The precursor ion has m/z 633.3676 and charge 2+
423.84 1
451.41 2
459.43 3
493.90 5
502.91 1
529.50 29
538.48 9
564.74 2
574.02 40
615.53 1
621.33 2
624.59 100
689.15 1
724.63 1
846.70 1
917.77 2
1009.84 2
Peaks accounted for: p-H2O++ 624.59
Shortlist:
1. [+304.2071]-LLESVASAAT - uncertain, 60%

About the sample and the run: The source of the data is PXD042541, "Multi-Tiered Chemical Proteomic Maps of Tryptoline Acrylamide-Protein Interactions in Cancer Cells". The sample was obtained from Homo sapiens. Experimental condition: strain: Ramos; material: cells. Proteolytic enzyme: trypsin. The spectra were recorded with CID fragmentation. Fragment tolerance: 0.5 m/z.